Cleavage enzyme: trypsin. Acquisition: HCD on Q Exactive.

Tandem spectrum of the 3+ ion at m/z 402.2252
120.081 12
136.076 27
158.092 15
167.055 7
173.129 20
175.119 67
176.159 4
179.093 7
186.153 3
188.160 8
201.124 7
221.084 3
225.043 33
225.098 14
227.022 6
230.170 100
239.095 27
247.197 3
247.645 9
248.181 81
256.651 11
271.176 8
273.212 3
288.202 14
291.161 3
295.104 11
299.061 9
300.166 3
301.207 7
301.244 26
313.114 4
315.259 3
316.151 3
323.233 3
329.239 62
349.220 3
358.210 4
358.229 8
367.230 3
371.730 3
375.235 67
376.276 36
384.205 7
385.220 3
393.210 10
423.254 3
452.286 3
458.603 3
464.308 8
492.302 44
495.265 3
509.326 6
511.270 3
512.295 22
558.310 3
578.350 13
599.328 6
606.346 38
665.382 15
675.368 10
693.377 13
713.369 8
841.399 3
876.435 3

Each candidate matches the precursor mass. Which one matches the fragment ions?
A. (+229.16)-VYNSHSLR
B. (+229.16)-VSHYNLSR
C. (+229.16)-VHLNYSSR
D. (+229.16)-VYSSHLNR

Answer: A

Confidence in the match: almost certain
Fragment assignments: Imm-Y at 136.076; y1-NH3 at 158.092; int(SL-CO) at 173.129; y1 at 175.119; int(SL) at 201.124; int(SH) at 225.098; tag ion at 230.170; y4-H2O²⁺ at 247.645; y4²⁺ at 256.651; y2-NH3 at 271.176; y2 at 288.202; y5-H2O²⁺ at 291.161; y5²⁺ at 300.166; a1 at 301.244; b1 at 329.239; y3-NH3 at 358.210; y3 at 375.235; a2 at 464.308; b2 at 492.302; y4-NH3 at 495.265; y4 at 512.295; a3 at 578.350; y5 at 599.328; b3 at 606.346; a4 at 665.382; b4-H2O at 675.368; b4 at 693.377; y6 at 713.369; y7 at 876.435